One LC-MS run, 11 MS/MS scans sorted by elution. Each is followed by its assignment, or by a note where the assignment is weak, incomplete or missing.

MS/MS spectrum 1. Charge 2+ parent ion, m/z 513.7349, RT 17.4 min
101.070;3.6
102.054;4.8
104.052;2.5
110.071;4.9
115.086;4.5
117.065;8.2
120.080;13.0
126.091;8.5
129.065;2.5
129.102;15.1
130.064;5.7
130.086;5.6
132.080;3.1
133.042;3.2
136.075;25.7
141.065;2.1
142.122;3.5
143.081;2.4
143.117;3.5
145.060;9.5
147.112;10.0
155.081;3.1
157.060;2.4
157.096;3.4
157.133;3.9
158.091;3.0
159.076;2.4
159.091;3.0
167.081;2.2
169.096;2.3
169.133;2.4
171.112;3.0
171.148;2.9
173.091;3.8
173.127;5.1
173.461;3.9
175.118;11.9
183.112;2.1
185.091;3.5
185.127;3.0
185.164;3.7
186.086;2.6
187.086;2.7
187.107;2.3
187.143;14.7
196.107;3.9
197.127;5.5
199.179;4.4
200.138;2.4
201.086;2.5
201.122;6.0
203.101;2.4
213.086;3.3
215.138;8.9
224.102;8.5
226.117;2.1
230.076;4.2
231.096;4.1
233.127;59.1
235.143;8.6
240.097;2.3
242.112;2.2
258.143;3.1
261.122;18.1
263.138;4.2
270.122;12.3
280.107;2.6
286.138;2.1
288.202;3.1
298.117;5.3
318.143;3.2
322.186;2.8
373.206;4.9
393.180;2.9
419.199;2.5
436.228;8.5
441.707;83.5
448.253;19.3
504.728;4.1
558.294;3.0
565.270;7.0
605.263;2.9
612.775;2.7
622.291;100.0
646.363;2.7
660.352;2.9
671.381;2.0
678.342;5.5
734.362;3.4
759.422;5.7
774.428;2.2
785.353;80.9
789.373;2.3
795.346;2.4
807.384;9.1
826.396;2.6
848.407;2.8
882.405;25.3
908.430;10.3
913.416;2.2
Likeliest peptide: GSPYGENFR
Confidence: 0.99
PTMs: none
Formula: C45H63N13O15
Ions assigned: Imm-E 102.054; a_2 117.065; Imm-F 120.080; Imm-Y 136.075; b_2 145.060; internal SP-CO 157.096; y_1-NH3 158.091; internal SP-H2O 167.081; y_1 175.118; internal SP 185.091; b_3-H2O 224.102; internal PY-CO 233.127; b_3 242.112; internal PY 261.122; internal PYG 318.143; y_2 322.186; y_6++ 393.180; y_3-NH3 419.199; y_3 436.228; y_7++ 441.707; p-H2O++ 504.728; y_4 565.270; y_5-NH3 605.263; y_5 622.291; y_6 785.353; y_7 882.405

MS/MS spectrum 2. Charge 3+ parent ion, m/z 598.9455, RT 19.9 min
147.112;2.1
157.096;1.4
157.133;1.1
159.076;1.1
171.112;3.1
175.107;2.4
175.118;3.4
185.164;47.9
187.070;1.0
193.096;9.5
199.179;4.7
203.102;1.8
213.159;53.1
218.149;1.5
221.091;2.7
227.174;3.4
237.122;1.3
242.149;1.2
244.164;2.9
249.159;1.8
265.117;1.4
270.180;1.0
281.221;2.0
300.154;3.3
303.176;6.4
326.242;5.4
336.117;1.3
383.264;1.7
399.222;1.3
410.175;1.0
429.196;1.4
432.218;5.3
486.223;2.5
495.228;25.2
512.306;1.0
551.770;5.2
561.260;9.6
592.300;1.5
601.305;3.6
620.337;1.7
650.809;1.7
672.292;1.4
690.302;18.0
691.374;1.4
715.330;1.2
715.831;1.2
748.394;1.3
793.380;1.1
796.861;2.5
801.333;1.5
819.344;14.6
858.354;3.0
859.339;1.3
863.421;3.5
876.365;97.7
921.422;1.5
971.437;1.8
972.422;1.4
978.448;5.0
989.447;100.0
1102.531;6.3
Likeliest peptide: TTYEGFNTYNKEEAK
Confidence: 0.90
PTMs: none
Formula: C79H115N19O29
Ions assigned: y_1 147.112; a_2 175.107; b_2 203.102; y_2 218.149; y_7-H2O++ 432.218; y_11++ 650.809; y_12++ 715.330; y_12++ iso1 715.831; y_13++ 796.861; y_7-H2O 863.421

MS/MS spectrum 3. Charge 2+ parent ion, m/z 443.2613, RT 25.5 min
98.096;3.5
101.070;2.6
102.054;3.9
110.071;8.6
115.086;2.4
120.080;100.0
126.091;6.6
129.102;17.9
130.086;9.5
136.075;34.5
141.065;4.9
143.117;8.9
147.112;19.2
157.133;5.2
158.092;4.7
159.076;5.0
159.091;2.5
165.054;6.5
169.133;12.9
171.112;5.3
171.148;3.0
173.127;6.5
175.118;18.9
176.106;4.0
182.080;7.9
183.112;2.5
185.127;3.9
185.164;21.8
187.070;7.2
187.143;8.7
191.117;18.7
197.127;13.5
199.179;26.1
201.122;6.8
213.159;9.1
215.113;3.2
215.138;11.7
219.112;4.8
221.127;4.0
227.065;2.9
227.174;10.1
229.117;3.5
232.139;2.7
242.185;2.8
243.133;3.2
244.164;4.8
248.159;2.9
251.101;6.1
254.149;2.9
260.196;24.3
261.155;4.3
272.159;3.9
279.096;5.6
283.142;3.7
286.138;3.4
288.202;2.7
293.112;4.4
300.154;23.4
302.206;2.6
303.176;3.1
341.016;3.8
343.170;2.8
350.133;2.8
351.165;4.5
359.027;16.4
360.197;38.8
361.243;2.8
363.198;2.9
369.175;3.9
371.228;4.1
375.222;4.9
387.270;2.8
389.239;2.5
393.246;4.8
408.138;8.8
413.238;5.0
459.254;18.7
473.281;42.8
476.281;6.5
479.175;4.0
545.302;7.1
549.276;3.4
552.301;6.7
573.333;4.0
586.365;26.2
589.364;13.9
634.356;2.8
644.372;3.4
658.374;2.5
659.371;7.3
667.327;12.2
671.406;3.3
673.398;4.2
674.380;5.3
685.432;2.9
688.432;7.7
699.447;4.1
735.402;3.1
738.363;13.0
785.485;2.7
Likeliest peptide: ADILIGAGR
Confidence: 0.98
PTMs: none
Formula: C38H68N12O12
Ions assigned: y_1-NH3 158.092; a_2 159.076; y_1 175.118; b_2 187.070; y_2-NH3 215.113; y_2 232.139; a_3 272.159; b_3 300.154; y_3 303.176; y_4-NH3 343.170; y_4 360.197; b_4 413.238; y_5 473.281; y_6 586.365; y_7 699.447

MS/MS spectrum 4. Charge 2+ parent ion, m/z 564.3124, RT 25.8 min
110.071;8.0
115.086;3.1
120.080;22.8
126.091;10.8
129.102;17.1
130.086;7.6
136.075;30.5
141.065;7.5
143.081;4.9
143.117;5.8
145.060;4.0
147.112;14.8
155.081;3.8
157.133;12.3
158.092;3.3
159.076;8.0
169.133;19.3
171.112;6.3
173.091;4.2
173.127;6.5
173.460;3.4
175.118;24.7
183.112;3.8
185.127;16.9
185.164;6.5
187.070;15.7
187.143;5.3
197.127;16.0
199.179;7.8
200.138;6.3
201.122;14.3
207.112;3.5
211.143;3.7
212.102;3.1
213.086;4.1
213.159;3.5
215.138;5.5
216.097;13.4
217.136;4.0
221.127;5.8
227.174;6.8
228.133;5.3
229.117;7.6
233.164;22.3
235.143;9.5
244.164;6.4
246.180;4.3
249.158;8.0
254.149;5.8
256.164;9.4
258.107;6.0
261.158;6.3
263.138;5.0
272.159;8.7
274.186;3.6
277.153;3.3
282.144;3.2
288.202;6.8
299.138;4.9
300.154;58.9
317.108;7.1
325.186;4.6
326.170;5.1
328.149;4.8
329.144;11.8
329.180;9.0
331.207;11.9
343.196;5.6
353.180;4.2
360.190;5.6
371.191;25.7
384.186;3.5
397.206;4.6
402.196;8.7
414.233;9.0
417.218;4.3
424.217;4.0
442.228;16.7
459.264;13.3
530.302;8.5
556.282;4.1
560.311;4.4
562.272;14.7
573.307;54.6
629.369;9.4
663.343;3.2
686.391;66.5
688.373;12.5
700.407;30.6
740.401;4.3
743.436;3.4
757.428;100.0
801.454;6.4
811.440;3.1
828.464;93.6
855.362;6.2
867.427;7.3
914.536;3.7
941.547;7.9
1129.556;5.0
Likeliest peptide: ADIQLQGNIR
Confidence: 0.85
PTMs: none
Formula: C47H82N16O16
Ions assigned: y_1-NH3 158.092; a_2 159.076; y_1 175.118; b_2 187.070; a_3 272.159; b_3-H2O 282.144; y_2 288.202; b_3 300.154; y_4 459.264; y_6 700.407; y_7-NH3 811.440; y_7 828.464; y_8 941.547

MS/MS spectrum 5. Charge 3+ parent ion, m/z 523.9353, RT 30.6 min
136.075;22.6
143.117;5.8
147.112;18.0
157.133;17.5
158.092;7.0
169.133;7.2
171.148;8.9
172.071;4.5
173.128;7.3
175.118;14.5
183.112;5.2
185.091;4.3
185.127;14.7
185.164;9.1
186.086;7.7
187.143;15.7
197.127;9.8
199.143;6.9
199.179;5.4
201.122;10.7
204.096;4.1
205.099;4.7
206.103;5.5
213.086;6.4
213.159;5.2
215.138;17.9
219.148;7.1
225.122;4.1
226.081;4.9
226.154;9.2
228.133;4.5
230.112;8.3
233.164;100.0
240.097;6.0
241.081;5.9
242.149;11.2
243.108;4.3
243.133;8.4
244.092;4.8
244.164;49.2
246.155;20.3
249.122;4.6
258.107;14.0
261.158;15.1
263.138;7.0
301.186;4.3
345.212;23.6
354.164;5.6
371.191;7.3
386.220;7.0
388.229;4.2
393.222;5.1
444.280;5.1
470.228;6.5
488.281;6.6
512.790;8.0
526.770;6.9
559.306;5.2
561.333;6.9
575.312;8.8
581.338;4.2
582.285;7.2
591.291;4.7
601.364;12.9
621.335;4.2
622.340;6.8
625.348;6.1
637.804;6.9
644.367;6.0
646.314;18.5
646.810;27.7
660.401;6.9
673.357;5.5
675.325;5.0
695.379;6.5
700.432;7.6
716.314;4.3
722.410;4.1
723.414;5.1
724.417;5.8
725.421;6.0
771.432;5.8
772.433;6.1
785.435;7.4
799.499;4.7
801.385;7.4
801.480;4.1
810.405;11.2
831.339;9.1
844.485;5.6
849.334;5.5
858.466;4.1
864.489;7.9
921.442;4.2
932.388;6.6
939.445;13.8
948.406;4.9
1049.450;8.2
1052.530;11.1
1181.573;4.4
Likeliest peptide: no reliable match

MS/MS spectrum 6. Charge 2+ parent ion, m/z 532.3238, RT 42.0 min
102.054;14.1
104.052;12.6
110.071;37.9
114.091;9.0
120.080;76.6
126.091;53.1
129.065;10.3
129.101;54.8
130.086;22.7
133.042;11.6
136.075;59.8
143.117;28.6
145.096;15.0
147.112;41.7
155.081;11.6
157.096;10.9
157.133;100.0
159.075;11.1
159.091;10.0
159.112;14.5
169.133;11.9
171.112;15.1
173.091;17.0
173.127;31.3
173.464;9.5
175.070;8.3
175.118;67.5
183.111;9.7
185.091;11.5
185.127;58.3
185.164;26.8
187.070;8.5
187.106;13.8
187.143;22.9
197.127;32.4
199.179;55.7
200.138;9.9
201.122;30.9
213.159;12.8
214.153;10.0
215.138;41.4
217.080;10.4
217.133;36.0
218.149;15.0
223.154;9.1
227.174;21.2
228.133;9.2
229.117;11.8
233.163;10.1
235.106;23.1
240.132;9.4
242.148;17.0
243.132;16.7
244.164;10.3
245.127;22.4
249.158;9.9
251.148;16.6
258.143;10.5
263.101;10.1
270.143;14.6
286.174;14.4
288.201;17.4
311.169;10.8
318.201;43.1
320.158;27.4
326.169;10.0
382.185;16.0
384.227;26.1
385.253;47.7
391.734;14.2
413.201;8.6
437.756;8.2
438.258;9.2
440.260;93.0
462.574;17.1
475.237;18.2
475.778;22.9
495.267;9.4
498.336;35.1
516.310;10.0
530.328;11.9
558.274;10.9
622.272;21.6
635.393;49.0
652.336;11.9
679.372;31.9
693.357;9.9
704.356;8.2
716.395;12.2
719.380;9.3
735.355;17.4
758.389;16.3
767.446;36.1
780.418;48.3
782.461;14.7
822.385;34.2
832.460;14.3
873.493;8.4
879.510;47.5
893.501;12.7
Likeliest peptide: IAPFHLPIR
Confidence: 0.99
PTMs: none
Formula: C52H82N14O10
Ions assigned: Imm-H 110.071; Imm-F 120.080; a_2 157.133; y_1 175.118; b_2 185.127; y_2 288.201; y_5++ 318.201; internal PFH 382.185; y_3 385.253; y_6++ 391.734; y_7++ 440.260; y_8++ 475.778; internal PFHL 495.267; y_4 498.336; y_5 635.393; y_6 782.461; y_7 879.510

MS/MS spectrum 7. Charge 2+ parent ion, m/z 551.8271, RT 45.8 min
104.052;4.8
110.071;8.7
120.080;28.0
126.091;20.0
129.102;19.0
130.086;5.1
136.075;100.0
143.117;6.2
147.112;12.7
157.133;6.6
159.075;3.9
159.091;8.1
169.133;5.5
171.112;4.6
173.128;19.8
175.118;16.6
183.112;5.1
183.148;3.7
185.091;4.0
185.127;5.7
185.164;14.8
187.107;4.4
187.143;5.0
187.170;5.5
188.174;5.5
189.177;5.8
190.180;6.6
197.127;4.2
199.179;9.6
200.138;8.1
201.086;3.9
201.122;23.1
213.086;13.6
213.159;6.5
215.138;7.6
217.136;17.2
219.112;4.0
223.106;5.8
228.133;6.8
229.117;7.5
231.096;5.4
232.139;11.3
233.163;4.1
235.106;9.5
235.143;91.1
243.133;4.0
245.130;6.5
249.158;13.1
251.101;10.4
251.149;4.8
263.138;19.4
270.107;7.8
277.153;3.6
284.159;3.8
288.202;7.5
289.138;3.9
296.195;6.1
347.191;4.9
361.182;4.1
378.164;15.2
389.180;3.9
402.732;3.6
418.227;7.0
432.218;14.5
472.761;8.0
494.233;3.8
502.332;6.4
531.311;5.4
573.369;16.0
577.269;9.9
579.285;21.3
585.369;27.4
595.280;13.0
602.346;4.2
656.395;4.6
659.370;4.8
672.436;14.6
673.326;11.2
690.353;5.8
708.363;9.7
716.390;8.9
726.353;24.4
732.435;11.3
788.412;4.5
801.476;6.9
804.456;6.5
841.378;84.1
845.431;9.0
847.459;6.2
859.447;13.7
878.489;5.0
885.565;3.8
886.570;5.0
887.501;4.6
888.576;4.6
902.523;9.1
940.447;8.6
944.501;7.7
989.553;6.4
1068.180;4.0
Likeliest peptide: LSTEVATLLR
Confidence: 0.90
PTMs: none
Formula: C48H87N13O16
Ions assigned: a_2 173.128; y_1 175.118; b_2-H2O 183.112; b_2 201.122; b_3-H2O 284.159; y_2 288.202; y_4 502.332; y_5 573.369; y_6 672.436; y_7 801.476; y_8 902.523; y_9 989.553

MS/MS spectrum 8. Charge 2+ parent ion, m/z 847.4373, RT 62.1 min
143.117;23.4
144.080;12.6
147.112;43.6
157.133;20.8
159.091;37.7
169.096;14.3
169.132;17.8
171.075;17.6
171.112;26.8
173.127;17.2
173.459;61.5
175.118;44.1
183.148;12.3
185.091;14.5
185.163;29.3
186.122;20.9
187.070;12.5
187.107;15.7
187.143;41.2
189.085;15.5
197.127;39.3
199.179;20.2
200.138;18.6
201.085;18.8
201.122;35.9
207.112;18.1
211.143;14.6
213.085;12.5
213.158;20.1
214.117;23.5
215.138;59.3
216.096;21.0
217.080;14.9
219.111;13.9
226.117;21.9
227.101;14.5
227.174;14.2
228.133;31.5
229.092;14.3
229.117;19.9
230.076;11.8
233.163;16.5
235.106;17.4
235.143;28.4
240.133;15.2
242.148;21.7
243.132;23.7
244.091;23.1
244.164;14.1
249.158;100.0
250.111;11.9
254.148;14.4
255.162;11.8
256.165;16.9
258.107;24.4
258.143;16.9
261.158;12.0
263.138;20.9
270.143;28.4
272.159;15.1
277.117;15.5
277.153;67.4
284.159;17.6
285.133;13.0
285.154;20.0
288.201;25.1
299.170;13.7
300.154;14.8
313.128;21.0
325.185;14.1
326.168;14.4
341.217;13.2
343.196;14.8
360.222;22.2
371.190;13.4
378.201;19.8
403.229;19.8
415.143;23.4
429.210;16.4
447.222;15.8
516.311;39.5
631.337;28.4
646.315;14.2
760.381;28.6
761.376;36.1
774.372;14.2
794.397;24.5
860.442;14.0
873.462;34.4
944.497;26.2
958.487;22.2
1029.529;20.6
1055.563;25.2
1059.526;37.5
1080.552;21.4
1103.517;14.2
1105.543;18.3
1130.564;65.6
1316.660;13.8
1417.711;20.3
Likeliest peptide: YLTSVADAIEDGVNVK
Confidence: 0.99
PTMs: none
Formula: C74H120N18O27
Ions assigned: y_1 147.112; internal SVA-H2O 240.133; a_2 249.158; internal ADA 258.107; internal SVA 258.143; b_2 277.153; internal DAI 300.154; y_3-NH3 343.196; y_3 360.222; internal ADAI 371.190; b_3 378.201; b_4-H2O 447.222; y_5 516.311; y_6 631.337; y_7 760.381; y_8 873.462; y_9 944.497; y_10 1059.526; y_11 1130.564; y_13 1316.660; y_14 1417.711

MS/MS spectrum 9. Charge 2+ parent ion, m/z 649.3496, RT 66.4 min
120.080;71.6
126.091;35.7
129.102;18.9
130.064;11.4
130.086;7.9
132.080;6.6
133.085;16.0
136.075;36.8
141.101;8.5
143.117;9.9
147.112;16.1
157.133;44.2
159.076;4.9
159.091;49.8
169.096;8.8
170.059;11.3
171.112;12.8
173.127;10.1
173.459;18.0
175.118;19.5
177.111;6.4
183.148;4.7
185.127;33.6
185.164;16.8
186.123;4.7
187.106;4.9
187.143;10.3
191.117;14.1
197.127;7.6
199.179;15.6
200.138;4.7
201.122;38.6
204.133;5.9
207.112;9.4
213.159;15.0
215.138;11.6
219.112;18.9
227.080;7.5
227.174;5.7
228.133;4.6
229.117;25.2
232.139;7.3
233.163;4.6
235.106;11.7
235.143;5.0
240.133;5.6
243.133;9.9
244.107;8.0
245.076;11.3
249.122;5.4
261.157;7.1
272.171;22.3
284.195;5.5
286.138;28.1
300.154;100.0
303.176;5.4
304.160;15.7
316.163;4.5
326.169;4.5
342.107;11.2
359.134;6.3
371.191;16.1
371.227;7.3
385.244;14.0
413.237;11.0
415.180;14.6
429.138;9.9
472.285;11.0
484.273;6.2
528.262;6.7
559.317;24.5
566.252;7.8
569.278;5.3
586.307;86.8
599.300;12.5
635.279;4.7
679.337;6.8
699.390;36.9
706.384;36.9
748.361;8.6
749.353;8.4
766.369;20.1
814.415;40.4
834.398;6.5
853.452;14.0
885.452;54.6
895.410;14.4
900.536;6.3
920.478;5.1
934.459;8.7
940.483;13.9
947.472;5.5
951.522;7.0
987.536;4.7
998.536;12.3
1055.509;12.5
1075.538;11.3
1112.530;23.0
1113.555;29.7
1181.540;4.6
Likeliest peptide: ALDIADIPWAGR
Confidence: 0.99
PTMs: none
Formula: C59H92N16O17
Ions assigned: a_2 157.133; Imm-W 159.091; y_1 175.118; b_2 185.127; y_2 232.139; b_3 300.154; y_3 303.176; internal DIP 326.169; a_4 385.244; b_4 413.237; internal DIAD 415.180; b_5 484.273; y_5-NH3 569.278; y_5 586.307; b_6 599.300; y_6 699.390; y_7 814.415; y_8 885.452; y_9 998.536; y_10 1113.555

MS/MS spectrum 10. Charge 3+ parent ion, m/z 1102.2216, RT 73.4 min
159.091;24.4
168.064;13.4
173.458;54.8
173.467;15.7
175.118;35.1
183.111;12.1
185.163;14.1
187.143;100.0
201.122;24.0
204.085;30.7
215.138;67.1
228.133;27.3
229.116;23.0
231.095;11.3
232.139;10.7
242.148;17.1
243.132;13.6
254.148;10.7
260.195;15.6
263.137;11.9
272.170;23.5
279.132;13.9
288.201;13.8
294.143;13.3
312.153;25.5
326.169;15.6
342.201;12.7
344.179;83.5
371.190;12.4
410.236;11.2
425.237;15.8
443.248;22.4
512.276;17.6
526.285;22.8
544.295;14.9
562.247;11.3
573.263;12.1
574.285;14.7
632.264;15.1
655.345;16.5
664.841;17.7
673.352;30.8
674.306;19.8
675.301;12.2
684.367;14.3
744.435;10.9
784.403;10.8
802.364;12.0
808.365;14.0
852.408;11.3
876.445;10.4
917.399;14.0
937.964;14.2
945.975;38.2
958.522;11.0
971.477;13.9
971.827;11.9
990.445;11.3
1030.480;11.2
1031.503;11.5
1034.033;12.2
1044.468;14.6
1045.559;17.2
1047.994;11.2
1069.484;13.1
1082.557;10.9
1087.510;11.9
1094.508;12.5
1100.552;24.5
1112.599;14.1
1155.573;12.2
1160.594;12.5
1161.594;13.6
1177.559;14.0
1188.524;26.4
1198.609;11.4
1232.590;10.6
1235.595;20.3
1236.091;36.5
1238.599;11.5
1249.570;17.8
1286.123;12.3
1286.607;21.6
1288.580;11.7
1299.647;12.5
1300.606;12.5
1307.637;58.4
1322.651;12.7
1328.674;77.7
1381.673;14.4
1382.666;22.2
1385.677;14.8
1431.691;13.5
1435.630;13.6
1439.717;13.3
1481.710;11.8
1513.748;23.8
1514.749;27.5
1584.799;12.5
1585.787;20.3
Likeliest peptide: TIEVTFPENYQVADLAGQPATFEVTAHDIK
Confidence: 0.90
PTMs: none
Formula: C149H226N36O49
Ions assigned: a_2 187.143; b_2 215.138; internal LAG 242.148; y_2 260.195; b_3-H2O 326.169; internal IEV 342.201; b_3 344.179; internal ADLA 371.190; b_4-H2O 425.237; b_4 443.248; y_4 512.276; b_5-H2O 526.285; b_5 544.295; internal PENYQ 632.264; y_12++ 664.841; b_6-H2O 673.352; y_6 684.367; b_9 1031.503; y_10 1160.594; y_10 iso1 1161.594; y_24++ 1307.637; y_12 1328.674; y_26++ 1431.691; y_13-NH3 1439.717; y_14 1513.748; y_14 iso1 1514.749; y_15 1584.799

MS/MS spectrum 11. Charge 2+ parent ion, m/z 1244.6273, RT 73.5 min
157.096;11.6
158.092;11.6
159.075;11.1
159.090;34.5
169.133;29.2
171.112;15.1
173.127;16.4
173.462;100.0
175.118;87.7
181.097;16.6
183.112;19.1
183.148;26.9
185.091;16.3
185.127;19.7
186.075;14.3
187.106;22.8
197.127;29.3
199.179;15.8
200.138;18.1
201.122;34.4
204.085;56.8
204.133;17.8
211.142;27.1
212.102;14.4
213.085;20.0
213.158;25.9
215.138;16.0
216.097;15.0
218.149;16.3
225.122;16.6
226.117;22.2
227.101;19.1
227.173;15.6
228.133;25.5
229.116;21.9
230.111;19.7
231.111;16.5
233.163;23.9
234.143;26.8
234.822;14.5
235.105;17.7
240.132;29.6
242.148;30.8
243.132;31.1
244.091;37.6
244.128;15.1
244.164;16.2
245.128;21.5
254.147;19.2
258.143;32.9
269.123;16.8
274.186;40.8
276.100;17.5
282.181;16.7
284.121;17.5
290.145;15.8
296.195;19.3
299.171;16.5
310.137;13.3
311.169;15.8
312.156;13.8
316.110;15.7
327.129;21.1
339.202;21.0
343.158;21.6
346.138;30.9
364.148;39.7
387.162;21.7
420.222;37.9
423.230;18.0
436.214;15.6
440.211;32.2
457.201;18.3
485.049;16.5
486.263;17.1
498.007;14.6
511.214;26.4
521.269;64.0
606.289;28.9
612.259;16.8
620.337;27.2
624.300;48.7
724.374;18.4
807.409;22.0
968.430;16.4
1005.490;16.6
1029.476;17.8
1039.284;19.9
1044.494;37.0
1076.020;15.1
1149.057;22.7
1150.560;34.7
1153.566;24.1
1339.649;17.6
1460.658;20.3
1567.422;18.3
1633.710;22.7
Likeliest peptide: no confident match

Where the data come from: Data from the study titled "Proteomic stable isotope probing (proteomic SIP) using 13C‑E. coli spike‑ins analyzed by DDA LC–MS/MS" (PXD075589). Recorded for this sample: organism: mouse gut microbiome with Escherichia coli spike-in; material: feces peptides spiked with E. coli peptides; treatment: 13C-labeled E. coli peptide spike-in; dose: 50 atom% 13C. Proteolysis: trypsin. Instrument: Orbitrap Fusion; fragmentation: HCD.